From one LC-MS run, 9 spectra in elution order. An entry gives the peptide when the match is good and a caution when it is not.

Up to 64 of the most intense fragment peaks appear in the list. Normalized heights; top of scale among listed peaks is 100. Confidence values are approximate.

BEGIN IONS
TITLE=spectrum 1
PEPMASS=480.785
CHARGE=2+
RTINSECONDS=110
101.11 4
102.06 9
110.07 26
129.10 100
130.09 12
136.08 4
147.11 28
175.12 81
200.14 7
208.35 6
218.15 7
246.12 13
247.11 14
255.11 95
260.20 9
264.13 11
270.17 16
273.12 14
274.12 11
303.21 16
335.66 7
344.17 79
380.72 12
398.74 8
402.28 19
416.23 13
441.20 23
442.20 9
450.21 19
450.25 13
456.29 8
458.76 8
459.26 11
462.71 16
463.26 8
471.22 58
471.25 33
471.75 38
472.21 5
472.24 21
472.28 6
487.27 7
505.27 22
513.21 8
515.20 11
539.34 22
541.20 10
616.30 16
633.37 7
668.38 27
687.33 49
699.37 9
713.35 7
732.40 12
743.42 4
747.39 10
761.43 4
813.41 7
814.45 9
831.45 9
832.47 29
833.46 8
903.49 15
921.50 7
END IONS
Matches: {"KAQKPW[+3.9949]AK": "low"}
Ions assigned: 101.11: a1, 129.10: y1-H2O, 130.09: y1-NH3, 147.11: y1, 200.14: b2, 218.15: y2, 456.29: b4, 487.27: y4-H2O, 505.27: y4, 633.37: y5, 743.42: b6, 761.43: y6, 814.45: b7, 832.47: y7

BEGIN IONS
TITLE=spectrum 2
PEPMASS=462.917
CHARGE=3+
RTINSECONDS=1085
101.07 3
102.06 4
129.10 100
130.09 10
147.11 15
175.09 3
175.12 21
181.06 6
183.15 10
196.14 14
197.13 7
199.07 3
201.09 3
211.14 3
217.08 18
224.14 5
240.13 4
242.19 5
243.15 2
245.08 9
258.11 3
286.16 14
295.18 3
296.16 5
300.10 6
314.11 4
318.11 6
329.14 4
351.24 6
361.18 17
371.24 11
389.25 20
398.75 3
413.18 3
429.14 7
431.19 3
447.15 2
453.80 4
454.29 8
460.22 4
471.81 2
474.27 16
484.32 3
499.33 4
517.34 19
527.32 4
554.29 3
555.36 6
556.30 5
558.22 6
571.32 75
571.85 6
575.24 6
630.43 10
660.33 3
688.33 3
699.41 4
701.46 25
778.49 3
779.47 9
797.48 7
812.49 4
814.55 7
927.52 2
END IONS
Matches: {"KEW[+15.9949]DLKPIADR": "moderate"}
Ions assigned: 102.06: immonium E, 175.12: y1, 240.13: b2-H2O, 286.16: y5^2, 361.18: y3, 429.14: int. EW[+15.9949]D-H2O, 431.19: int. W[+15.9949]DL, 447.15: int. EW[+15.9949]D, 460.22: b3, 474.27: y4, 554.29: y5-NH3, 556.30: y9-H2O^2, 558.22: b4-NH3, 571.32: y5, 575.24: b4, 660.33: a5, 688.33: b5, 699.41: y6, 812.49: y7, 927.52: y8

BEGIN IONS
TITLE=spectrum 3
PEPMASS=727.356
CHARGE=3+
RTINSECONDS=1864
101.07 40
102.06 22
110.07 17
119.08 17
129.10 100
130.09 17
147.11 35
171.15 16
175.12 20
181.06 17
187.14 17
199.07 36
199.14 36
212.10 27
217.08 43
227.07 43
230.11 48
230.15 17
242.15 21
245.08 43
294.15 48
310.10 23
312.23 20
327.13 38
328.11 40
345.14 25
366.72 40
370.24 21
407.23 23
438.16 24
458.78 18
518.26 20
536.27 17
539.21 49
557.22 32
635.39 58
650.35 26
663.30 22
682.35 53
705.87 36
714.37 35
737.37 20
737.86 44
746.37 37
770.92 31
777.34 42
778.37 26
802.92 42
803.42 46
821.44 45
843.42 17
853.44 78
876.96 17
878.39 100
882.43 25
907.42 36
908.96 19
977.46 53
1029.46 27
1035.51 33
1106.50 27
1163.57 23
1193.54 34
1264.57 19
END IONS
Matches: {"EDTQTLQSLQKENQELM[+15.9949]K with an M+1 precursor": "very high"}
Formula: C89H151N25O36S; Backbone bonds with an ion: 13 of 17
Ions assigned: 101.07: immonium Q, 102.06: a1, 129.10: y1-H2O, 130.09: y1-NH3, 147.11: y1, 212.10: int. TQ-H2O, 217.08: a2, 227.07: b2-H2O, 230.11: int. TQ, 230.15: y2-CH4SO, 242.15: int. LQ, 245.08: b2, 294.15: y2, 327.13: int. DTQ-H2O, 328.11: b3-H2O, 345.14: int. DTQ, 370.24: int. LQK, 407.23: y3, 518.26: y8^2, 536.27: y4, 557.22: b5-H2O, 650.35: y11-CH4SO^2, 682.35: y11^2, 714.37: y6-CH4SO, 737.37: y12-H2O^2, 737.86: y12-NH3^2, 746.37: y12^2, 770.92: y13-CH4SO^2, 778.37: y6, 802.92: y13^2, 803.42: y13^2 M+1, 821.44: y14-CH4SO^2, 843.42: y7-CH4SO, 853.44: y14^2, 907.42: y7, 908.96: y15-NH3^2, 1035.51: y8, 1163.57: y9

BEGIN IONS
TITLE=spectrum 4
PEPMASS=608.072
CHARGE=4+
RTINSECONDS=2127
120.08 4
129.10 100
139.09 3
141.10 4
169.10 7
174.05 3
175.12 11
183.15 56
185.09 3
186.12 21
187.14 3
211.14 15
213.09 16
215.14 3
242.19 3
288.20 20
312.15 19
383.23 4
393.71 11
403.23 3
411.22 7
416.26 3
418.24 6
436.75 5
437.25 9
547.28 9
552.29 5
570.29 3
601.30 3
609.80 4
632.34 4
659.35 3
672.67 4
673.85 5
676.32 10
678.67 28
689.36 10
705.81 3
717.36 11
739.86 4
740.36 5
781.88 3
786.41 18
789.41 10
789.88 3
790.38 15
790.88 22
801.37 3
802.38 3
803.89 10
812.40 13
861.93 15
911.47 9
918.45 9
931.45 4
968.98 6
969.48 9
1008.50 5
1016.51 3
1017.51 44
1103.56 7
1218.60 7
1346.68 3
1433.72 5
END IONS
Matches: {"GKPIPDVVW[+3.9949]SKDGKELEETAAR": "high"}
Formula: C106H173N29O36; Backbone bonds with an ion: 16 of 21
Ions assigned: 169.10: b2-NH3, 175.12: y1, 186.12: b2, 312.15: int. PDV, 411.22: int. PDVV, 418.24: y4, 547.28: y5, 552.29: y10^2, 601.30: int. PDVVW[+3.9949], 609.80: y11^2, 673.85: y12^2, 676.32: y6, 678.67: y18^3, 717.36: y13^2, 789.41: y7, 803.89: y14-NH3^2, 812.40: y14^2, 861.93: y15^2, 911.47: y16^2, 918.45: y8, 968.98: y17^2, 969.48: y17^2 M+1, 1008.50: y18-H2O^2, 1017.51: y18^2, 1103.56: y10, 1218.60: y11, 1346.68: y12, 1433.72: y13

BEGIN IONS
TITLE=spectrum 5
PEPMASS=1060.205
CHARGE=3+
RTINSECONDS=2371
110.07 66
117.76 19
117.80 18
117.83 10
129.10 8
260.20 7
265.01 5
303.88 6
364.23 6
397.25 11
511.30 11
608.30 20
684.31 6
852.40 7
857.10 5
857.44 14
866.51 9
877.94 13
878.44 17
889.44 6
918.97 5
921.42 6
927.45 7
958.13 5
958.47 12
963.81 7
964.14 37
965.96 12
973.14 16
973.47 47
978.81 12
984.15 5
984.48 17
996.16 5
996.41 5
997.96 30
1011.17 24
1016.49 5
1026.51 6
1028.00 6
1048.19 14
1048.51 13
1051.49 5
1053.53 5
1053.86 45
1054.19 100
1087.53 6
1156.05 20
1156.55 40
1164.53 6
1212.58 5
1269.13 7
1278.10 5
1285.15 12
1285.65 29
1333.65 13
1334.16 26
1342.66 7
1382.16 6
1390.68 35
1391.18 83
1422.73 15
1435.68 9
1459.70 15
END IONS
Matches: {"LIHEDGIIRPYDRQESEGSDLLENHIK with an M+2 precursor": "high"}
Formula: C137H218N40O47; Backbone bonds with an ion: 12 of 26
Ions assigned: 110.07: immonium H, 129.10: y1-H2O, 260.20: y2, 364.23: b3, 397.25: y3, 511.30: y4, 608.30: b5, 866.51: y7, 877.94: y15^2, 878.44: y15^2 M+1, 984.15: y25^3, 984.48: y25^3 M+1, 1026.51: b17^2, 1053.53: parent-H2O^3, 1053.86: parent-NH3^3, 1054.19: parent-NH3^3 M+1, 1156.05: b20^2, 1156.55: b20^2 M+1, 1212.58: b21^2, 1269.13: b22^2, 1285.15: y22^2, 1285.65: y22^2 M+1, 1333.65: b23^2, 1334.16: y23-NH3^2, 1342.66: y23^2, 1382.16: b24-NH3^2, 1390.68: b24^2, 1391.18: b24^2 M+1, 1422.73: b12

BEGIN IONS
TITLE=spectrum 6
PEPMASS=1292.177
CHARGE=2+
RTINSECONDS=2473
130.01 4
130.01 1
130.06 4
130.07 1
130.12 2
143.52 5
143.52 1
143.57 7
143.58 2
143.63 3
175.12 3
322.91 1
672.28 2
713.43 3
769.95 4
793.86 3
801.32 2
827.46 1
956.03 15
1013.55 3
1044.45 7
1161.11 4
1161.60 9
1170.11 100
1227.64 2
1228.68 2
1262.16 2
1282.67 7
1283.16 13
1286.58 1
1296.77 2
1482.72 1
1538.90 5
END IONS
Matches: {"KDPSEDKEDIESNLLRPTGVALR with an M+1 precursor": "high"}
Formula: C109H184N32O40; Backbone bonds with an ion: 8 of 22
Ions assigned: 175.12: y1, 672.28: b6, 713.43: y7, 769.95: y14^2, 827.46: y15^2, 956.03: y17^2, 1013.55: y18^2, 1044.45: b9, 1161.11: y21-H2O^2, 1161.60: y21-NH3^2, 1170.11: y21^2, 1282.67: parent-H2O^2, 1283.16: parent-NH3^2, 1286.58: b11, 1296.77: y12, 1538.90: y14

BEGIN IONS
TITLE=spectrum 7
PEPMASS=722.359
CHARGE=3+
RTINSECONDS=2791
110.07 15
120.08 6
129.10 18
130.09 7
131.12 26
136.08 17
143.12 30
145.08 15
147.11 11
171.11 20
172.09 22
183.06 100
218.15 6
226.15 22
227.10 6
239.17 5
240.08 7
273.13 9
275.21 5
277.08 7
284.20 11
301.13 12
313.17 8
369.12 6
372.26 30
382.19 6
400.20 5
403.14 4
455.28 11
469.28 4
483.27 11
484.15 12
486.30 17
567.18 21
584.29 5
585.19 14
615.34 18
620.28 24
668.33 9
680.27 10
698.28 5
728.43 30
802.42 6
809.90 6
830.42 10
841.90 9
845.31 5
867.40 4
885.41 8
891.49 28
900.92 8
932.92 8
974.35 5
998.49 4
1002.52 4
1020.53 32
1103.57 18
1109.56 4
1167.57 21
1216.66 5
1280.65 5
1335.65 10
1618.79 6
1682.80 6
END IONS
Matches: {"HYVYGPLPQ[+0.9840]SFDKEWVAK": "high"}
Formula: C104H145N23O28; Backbone bonds with an ion: 7 of 17
Ions assigned: 110.07: immonium H, 120.08: immonium F, 129.10: y1-H2O, 130.09: y1-NH3, 136.08: immonium Y, 147.11: y1, 218.15: y2, 273.13: a2, 301.13: b2, 382.19: b3-H2O, 400.20: b3, 620.28: b5, 668.33: y11^2, 802.42: a7, 830.42: b7, 1109.56: y9, 1335.65: y11

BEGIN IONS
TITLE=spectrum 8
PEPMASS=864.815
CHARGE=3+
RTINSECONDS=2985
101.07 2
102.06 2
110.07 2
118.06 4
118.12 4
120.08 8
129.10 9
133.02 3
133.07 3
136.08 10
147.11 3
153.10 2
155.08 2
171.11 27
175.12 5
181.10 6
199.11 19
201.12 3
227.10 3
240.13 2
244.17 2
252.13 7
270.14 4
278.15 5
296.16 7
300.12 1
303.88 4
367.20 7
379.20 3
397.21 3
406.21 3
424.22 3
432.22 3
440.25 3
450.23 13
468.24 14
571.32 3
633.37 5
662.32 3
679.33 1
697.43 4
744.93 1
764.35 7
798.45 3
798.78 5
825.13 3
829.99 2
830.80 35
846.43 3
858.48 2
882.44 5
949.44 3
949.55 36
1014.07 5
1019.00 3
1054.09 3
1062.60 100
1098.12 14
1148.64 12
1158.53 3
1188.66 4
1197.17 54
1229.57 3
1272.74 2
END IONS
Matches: {"TPPTAPEPAAAVQAPLPREPLALAGR with an M+1 precursor": "high"}
Formula: C116H191N33O34; Backbone bonds with an ion: 11 of 25
Ions assigned: 101.07: immonium Q, 102.06: immonium E, 171.11: a2, 175.12: y1, 181.10: b2-H2O, 199.11: b2, 227.10: int. PE, 240.13: int. PAA, 252.13: int. PTA-H2O, 270.14: int. PTA, 278.15: b3-H2O, 296.16: b3, 367.20: int. PPTA, 379.20: b4-H2O, 397.21: b4, 440.25: a5, 450.23: b5-H2O, 468.24: b5, 697.43: y7, 744.93: y14^2, 798.45: y24^3, 798.78: y24^3 M+1, 829.99: y16^2, 830.80: y25^3, 858.48: parent-H2O^3, 949.55: y19^2, 1014.07: y20^2, 1054.09: y21-NH3^2, 1062.60: y21^2, 1098.12: y22^2, 1148.64: y23^2, 1188.66: y24-NH3^2, 1197.17: y24^2, 1272.74: y12-NH3

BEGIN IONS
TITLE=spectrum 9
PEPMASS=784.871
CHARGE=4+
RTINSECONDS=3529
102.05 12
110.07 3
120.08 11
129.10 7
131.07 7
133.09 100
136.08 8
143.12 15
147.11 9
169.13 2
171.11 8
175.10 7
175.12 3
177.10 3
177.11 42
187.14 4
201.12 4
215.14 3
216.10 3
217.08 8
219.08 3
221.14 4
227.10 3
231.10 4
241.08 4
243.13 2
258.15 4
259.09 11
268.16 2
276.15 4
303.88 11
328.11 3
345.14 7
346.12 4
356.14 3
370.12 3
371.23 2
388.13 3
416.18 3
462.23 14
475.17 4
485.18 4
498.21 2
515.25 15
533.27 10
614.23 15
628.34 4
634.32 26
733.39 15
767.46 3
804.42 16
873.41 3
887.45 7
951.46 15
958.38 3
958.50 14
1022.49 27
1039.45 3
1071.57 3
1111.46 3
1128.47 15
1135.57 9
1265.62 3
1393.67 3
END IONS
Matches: {"AVTNEPEEEELATLSEEEIAM[+15.9949]AVTAWEK with an M+1 precursor": "very high"}
Formula: C134H211N31O53S; Backbone bonds with an ion: 14 of 27
Ions assigned: 102.05: immonium E, 129.10: y1-H2O, 143.12: a2, 147.11: y1, 171.11: b2, 258.15: y2-H2O, 276.15: y2, 328.11: int. SEE-H2O, 345.14: int. TNE, 346.12: int. SEE, 356.14: int. EPE, 370.12: int. EEE-H2O, 388.13: int. EEE, 462.23: y3, 475.17: int. SEEE, 485.18: int. EPEE, 498.21: b5-NH3, 515.25: b5, 533.27: y4, 614.23: int. PEEEE, 634.32: y5, 733.39: y6, 804.42: y7, 887.45: y8-CH4SO, 951.46: y8, 958.50: y9-CH4SO, 1022.49: y9, 1128.47: b10, 1135.57: y10, 1393.67: y12

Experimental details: The sample under study is from Homo sapiens. The sample: material: right atrium biopsy; clinical group: mitral valve regurgitation; fraction: 11. The proteins had been digested by trypsin. Fragmentation by HCD; spectra measured on Q Exactive.